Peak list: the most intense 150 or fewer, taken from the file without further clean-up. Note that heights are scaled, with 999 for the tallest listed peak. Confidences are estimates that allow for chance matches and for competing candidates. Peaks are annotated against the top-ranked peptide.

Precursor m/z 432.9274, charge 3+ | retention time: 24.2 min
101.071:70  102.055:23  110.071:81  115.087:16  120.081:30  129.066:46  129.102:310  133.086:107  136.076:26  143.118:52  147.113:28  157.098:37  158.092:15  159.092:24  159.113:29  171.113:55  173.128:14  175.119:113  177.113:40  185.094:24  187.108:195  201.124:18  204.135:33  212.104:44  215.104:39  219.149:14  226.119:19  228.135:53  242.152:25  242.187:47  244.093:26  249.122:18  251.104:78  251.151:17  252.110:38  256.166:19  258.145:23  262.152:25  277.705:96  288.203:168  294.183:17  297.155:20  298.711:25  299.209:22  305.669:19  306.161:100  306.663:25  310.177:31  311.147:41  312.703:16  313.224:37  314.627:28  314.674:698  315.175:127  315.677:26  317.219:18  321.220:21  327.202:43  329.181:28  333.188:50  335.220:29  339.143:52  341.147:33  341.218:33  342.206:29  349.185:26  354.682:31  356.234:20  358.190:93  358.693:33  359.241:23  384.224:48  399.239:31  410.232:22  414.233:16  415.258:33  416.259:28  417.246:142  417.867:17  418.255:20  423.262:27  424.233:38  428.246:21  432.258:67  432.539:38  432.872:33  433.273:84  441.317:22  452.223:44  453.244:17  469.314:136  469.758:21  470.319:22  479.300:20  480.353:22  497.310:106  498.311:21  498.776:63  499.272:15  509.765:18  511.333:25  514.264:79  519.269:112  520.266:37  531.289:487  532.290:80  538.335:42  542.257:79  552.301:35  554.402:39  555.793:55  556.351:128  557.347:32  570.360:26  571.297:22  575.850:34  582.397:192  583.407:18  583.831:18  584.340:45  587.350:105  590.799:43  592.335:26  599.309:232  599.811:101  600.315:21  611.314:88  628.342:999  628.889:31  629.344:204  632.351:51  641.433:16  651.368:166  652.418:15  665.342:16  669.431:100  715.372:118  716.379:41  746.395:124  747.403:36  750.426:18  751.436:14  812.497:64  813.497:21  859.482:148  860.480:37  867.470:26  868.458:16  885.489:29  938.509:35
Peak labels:
175.119 → y1 +R
288.203 → y2 +L
417.246 → y3 +E
531.289 → y4 +N
628.342 → y5 +P
314.674 → y5^2
715.372 → y6 +S
358.190 → y6^2
242.187 → b2 +IK
469.314 → b5 +VAG
582.397 → b6 +L
669.431 → b7 +S
335.220 → b7^2
158.092 → y1-NH3
399.239 → y3-H2O
514.264 → y4-NH3
611.314 → y5-NH3
305.669 → y5-H2O^2
306.161 → y5-NH3^2
349.185 → y6-H2O^2
867.470 → y8-H2O
868.458 → y8-NH3
938.509 → y9-H2O
469.758 → y9-H2O^2
583.831 → y11-NH3^2
441.317 → a5
554.402 → a6
641.433 → a7
101.071 → AG-CO internal
129.066 → AG internal
143.118 → VA-CO internal
157.098 → SP-CO internal
171.113 → VA internal
173.128 → LS-CO internal
185.094 → SP internal
201.124 → LS internal
212.104 → PN internal
228.135 → VAG internal
242.152 → AGL internal
244.093 → NE internal
258.145 → GLS internal
299.209 → KVA internal
329.181 → AGLS internal
341.147 → PNE internal
341.218 → VAGL internal
102.055 → imm E
306.663 → y5-NH3^2 13C
315.175 → y5^2 13C
315.677 → y5^2 13C2
358.693 → y6^2 13C
470.319 → b5 13C
532.290 → y4 13C
629.344 → y5 13C
716.379 → y6 13C
Likeliest peptide: IKVAGLSPNELR
Certainty: 99%
Alternatives: none
Modifications: none
Chemical formula: C57H101N17O17
Monoisotopic mass: 1295.7561 Da
Mass error: +3.3 ppm
Explained intensity: 52%
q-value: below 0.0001
Taxon: Cellulophaga lytica
Measured neutral mass: 1295.760 Da
Order not shown by the fragments: I1-K2, V3-G5

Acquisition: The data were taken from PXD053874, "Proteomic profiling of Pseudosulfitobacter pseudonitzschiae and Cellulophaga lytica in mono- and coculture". The study's record names Cellulophaga lytica and Pseudosulfitobacter pseudonitzschiae. Experimental condition: material: cells from agar colonies; medium: RMAR agar (1.2% agar). The proteins underwent trypsin digestion. Tandem mass spectra were obtained on Orbitrap Exploris 480 by means of HCD fragmentation.